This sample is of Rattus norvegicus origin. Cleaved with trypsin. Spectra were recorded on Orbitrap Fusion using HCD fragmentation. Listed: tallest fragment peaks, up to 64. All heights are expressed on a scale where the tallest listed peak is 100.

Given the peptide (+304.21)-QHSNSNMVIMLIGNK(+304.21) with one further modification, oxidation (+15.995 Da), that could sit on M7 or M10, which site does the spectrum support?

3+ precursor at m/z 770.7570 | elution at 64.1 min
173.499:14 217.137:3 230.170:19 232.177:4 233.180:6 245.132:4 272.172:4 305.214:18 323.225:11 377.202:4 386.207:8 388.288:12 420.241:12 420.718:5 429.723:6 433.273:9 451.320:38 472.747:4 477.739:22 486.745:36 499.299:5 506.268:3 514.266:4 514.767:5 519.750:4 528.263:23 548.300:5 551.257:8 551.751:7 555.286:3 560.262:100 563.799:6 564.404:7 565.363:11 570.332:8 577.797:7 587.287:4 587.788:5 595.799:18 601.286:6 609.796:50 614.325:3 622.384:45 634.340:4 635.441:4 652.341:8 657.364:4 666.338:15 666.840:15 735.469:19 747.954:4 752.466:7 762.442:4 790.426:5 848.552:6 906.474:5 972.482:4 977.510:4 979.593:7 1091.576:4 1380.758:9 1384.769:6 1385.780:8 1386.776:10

On the basis of b7++ at 560.262, b8++ at 609.796 and b9++ at 666.338, the site that fits is M7, not M10. The site is M7, that is, (+304.21)-QHSNSNM(+15.99)VIMLIGNK(+304.21).

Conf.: 99%
What each peak is: int IM-CO = 217.137 | int IM = 245.132 | cleaved tag = 305.214 | b4-H2O++ = 377.202 | b4++ = 386.207 | b5-H2O++ = 420.718 | b5++ = 429.723 | b1 = 433.273 | y1 = 451.320 | b6-H2O++ = 477.739 | b6++ = 486.745 | b7-H2O++ = 551.257 | b7-NH3++ = 551.751 | b7++ = 560.262 | y2 = 565.363 | b2 = 570.332 | b8-NH3++ = 601.286 | b8++ = 609.796 | y3 = 622.384 | b3 = 657.364 | b9++ = 666.338 | b9++ isotope = 666.840 | y4 = 735.469 | y5 = 848.552 | b6 = 972.482 | y6 = 979.593